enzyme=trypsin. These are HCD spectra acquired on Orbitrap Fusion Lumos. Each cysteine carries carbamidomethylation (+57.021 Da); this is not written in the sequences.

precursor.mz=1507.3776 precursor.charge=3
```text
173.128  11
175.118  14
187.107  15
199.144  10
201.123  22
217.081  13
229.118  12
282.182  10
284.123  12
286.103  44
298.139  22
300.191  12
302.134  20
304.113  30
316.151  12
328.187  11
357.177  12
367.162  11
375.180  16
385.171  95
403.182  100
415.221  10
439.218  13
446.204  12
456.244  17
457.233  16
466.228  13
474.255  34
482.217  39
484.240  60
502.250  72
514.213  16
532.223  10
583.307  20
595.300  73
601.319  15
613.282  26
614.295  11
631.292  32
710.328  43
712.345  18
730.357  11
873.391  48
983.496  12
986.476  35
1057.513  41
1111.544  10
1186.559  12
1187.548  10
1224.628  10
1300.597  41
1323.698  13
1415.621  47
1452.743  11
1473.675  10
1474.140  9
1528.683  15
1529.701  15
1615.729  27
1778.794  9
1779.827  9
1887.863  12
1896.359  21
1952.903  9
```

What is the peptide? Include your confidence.
VSDTVVEPYNATLSVHQLVENTDETYSIDNEALYDICFR (confidence 0.99)

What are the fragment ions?
internal-TV-CO	173.128
y1+	175.118
b2+	187.107
internal-VV	199.144
internal-TV	201.123
internal-DT	217.081
internal-VE	229.118
internal-TVV-H2O	282.182
b3-H2O+	284.123
internal-SDT-H2O	286.103
internal-DTV-H2O	298.139
internal-TVV	300.191
b3+	302.134
internal-SDT	304.113
internal-DTV	316.151
internal-VVE	328.187
b4-H2O+	385.171
b4+	403.182
internal-DTVV	415.221
internal-PYNA	446.204
internal-LVEN	456.244
a5+	474.255
y3+	482.217
b5-H2O+	484.240
b5+	502.250
b6-H2O+	583.307
y4+	595.300
b6+	601.319
y5+	710.328
b7-H2O+	712.345
b7+	730.357
y6+	873.391
y7+	986.476
y8+	1057.513
y9+	1186.559
y10+	1300.597
y11+	1415.621
y13+	1615.729
y14+	1778.794

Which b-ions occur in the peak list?
b2, b3, b4, b5, b6 and b7.